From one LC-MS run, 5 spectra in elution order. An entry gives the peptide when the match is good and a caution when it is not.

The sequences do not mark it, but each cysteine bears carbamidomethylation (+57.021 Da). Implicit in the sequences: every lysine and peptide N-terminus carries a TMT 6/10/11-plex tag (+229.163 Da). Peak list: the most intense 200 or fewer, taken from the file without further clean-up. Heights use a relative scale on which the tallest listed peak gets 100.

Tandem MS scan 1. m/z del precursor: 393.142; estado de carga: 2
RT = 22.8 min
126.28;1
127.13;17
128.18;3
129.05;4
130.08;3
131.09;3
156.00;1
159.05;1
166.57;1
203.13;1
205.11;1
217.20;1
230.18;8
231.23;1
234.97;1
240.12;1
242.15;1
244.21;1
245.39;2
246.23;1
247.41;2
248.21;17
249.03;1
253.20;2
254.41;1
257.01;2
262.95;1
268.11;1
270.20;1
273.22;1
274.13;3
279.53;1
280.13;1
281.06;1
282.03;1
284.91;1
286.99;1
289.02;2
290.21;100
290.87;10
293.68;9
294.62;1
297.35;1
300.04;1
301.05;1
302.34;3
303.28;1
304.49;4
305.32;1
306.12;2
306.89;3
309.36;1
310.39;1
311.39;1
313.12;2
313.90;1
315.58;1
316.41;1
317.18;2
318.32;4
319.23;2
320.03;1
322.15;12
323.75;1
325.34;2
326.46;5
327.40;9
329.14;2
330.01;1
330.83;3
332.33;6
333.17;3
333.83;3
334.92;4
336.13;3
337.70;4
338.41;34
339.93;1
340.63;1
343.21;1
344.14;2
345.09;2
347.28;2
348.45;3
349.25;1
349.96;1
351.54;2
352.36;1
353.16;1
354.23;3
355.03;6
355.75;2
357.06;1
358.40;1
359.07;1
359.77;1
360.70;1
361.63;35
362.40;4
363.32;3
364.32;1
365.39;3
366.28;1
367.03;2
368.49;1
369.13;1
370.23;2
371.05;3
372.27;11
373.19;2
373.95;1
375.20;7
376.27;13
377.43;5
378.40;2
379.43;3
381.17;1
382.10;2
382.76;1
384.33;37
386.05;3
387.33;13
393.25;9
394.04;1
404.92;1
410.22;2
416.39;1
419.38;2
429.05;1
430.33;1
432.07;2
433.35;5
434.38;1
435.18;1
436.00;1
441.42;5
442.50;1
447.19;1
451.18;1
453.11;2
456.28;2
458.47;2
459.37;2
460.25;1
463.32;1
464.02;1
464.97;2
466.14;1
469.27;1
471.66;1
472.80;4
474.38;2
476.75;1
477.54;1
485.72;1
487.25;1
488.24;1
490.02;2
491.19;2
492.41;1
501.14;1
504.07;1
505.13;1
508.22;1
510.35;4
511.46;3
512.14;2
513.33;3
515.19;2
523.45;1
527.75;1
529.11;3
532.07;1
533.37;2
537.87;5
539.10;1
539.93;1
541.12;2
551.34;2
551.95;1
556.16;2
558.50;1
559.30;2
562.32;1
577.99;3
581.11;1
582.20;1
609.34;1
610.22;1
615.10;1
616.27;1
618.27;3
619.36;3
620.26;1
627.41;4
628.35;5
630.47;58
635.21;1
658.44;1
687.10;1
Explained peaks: no ion series assigned
Interpretation: no reliable match

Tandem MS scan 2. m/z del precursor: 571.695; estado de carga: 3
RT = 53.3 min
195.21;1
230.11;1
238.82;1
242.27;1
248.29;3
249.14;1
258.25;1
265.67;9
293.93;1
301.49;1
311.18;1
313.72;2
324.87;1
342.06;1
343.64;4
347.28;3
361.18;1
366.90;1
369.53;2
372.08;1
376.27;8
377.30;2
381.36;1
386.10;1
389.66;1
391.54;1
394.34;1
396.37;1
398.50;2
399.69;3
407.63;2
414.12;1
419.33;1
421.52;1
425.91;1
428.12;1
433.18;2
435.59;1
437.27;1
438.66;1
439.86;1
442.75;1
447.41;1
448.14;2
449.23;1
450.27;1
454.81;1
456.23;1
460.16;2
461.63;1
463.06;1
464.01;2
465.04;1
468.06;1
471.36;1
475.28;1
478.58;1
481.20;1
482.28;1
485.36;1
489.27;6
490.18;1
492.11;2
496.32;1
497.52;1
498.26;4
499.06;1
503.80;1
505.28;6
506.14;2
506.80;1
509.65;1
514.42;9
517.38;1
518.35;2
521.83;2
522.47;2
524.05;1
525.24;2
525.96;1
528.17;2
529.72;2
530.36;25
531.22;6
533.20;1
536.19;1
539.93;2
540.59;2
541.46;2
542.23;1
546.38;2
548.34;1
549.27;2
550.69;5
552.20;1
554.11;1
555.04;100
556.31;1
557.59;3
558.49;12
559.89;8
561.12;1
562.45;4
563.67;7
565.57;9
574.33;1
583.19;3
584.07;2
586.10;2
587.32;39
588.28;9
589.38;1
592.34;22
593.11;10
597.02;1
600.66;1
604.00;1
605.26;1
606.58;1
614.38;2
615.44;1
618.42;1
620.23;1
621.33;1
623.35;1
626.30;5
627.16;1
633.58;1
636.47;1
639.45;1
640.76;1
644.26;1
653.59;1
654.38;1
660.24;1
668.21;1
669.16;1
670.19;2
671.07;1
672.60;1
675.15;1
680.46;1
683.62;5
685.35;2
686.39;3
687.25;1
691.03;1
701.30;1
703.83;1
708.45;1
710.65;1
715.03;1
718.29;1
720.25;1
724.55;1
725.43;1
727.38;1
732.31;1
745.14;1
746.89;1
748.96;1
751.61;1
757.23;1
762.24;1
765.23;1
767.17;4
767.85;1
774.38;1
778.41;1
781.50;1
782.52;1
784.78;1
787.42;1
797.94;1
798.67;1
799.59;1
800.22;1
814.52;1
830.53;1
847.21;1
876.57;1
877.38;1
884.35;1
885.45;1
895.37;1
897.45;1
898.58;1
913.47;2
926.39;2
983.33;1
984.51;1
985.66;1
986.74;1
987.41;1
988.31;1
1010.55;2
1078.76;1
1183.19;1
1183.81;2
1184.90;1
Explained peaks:
  376.27 y1
  433.18 y2
  530.36 y3
  265.67 y3^2+
  587.32 y4
  686.39 y5
  399.69 b6^2+
  464.01 b7^2+
  514.42 b8^2+
  1183.81 b10
  592.34 b10^2+
  541.46 y9-H2O^2+
  505.28 b8-H2O^2+
  555.04 b9-H2O^2+
  565.57 precursor-H2O^3+
  377.30 y1 M+1
  531.22 y3 M+1
  588.28 y4 M+1
  687.25 y5 M+1
  1184.90 b10 M+1
Interpretation: GTLIAIQTVGPGK
Estimated confidence: near certain
PTMs: only the fixed ones | Source protein: Histone-lysine N-methyltransferase SETDB1 (SETDB1, Q15047) | Order not shown by the fragments: G1-I6

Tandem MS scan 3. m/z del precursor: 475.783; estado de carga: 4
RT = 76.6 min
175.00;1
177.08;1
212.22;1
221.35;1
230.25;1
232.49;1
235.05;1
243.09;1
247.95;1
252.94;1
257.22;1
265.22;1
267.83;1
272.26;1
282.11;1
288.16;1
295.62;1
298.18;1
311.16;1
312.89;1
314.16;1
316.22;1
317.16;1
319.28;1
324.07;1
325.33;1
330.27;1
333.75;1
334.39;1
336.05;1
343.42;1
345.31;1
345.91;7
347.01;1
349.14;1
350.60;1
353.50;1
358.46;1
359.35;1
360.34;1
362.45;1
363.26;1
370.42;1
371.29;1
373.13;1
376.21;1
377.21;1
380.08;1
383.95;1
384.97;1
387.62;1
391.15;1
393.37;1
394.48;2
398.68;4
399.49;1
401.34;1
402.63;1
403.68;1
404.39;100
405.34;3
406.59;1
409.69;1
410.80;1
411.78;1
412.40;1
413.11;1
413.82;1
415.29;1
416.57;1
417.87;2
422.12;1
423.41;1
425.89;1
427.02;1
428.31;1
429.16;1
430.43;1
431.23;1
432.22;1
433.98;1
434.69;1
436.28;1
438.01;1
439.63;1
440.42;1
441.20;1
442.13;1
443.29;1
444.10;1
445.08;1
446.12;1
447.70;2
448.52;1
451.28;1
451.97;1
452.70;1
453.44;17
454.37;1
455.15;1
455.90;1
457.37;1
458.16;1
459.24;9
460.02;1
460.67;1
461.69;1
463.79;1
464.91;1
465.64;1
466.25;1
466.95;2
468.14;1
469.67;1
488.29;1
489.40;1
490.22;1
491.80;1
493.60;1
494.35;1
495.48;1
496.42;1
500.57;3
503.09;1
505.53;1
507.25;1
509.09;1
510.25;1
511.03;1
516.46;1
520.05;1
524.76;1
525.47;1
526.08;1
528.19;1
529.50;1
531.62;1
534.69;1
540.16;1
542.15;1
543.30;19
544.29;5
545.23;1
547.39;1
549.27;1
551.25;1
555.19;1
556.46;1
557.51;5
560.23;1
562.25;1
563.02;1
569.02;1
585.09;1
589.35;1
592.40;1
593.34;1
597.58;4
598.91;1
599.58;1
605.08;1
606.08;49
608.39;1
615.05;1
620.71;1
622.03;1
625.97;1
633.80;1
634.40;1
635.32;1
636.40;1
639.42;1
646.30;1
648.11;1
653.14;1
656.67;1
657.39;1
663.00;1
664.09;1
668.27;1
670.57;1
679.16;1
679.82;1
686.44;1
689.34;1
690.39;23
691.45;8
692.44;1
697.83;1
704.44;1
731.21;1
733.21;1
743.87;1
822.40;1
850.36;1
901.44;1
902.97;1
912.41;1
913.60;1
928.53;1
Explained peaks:
  500.57 y6^2+
  557.51 y7^2+
  606.08 y8^2+
  404.39 y8^3+
  453.44 y9^3+
  543.30 b3
  690.39 b4
  345.91 b4^2+
  544.29 b3 M+1
  691.45 b4 M+1
Interpretation: SLIFPNFEPLHK
Estimated confidence: near certain
PTMs: only the fixed ones | Source protein: FERM, ARHGEF and pleckstrin domain-containing protein 1 (FARP1, Q9Y4F1) | Order not shown by the fragments: S1-I3, F7-K12

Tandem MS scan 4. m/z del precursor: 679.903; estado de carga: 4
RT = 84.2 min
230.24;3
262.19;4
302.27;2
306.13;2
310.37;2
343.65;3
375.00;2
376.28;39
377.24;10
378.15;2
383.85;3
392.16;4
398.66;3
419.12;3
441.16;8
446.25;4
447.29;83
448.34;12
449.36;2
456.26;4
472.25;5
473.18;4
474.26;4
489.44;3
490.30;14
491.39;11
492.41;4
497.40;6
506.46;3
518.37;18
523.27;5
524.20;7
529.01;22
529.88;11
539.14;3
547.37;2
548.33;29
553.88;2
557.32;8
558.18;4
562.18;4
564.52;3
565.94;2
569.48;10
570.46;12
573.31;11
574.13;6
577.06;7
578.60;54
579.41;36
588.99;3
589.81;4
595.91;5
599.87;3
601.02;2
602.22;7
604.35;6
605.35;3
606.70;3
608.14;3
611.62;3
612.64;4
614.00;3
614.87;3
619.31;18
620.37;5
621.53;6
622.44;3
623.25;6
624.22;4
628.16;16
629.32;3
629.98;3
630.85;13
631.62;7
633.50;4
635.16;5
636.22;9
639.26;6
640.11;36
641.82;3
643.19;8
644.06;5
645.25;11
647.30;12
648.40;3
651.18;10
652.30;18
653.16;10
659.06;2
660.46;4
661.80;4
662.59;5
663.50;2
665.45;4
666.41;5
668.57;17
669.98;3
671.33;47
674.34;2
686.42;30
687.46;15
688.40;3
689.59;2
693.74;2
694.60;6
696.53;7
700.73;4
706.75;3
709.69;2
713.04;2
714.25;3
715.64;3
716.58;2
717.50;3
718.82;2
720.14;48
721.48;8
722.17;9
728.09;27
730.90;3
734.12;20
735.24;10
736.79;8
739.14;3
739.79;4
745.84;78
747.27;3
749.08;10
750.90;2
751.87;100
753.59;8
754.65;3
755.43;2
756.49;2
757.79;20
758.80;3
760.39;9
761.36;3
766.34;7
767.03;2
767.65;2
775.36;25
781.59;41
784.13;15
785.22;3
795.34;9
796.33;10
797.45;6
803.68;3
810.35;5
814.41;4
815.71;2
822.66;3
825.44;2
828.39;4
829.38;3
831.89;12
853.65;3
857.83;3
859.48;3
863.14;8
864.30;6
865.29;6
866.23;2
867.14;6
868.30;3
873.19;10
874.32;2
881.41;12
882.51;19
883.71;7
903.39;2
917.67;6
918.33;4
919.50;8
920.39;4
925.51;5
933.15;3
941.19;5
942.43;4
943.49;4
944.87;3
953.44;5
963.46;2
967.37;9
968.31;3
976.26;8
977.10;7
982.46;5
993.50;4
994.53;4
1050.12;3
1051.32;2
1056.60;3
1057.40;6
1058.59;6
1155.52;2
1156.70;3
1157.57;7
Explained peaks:
  376.28 y1
  447.29 y2
  518.37 y3
  619.31 y4
  640.11 y10^2+
  474.26 b2
  573.31 b3
  686.42 b4
  720.14 b11^2+
  377.24 y1 M+1
  448.34 y2 M+1
  620.37 y4 M+1
  687.46 b4 M+1
Interpretation: MIVLPPLTDQTGTQLIFTAAK
Estimated confidence: very likely
PTMs: only the fixed ones | Source protein: Protein unc-13 homolog B (UNC13B, O14795) | Order not shown by the fragments: M1-I2, P5-T11, G12-F17

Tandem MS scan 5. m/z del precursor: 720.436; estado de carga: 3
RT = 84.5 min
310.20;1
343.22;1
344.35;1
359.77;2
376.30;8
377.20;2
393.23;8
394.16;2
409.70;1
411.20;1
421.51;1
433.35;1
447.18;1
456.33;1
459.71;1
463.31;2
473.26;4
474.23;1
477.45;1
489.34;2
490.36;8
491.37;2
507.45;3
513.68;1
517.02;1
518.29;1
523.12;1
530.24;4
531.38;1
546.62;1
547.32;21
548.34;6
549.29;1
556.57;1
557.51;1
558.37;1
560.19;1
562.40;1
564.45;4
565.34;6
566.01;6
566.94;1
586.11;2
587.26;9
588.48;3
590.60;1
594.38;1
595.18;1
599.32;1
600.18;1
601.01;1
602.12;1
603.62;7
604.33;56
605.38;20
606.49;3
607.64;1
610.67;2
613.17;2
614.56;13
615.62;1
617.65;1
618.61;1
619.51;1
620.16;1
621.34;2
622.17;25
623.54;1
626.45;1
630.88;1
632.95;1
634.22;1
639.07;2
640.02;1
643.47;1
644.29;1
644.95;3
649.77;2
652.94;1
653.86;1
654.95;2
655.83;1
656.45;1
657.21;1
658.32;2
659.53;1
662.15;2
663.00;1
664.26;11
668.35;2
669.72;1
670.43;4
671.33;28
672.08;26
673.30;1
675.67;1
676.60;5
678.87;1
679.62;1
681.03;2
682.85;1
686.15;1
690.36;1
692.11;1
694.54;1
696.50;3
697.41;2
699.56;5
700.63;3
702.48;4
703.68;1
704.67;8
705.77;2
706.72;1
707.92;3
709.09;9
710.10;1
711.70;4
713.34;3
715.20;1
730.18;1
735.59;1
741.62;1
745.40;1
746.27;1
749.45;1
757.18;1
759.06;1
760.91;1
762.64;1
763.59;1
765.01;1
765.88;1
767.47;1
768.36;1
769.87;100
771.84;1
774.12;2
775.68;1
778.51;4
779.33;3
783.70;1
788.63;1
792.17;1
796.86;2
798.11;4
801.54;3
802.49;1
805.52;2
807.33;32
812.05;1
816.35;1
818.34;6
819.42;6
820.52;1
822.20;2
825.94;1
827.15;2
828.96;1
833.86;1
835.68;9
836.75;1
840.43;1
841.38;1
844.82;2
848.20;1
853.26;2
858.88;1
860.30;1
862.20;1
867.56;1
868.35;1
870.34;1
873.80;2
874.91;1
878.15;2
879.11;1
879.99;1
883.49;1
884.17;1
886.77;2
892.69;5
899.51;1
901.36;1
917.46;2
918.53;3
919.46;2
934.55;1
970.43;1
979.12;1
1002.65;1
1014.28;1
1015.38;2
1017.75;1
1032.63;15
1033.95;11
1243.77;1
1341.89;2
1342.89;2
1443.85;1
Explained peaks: no ion series assigned
Interpretation: no peptide assigned

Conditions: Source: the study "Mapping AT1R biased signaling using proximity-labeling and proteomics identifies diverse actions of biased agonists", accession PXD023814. Species sampled: Homo sapiens. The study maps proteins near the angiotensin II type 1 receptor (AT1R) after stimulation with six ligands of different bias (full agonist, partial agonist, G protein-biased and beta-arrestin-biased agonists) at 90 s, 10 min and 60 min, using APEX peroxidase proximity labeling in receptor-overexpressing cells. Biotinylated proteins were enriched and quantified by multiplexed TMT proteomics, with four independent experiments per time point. Enzyme: trypsin. Peptides were fragmented with CID. The fragment scans are low resolution (about ±0.5 m/z).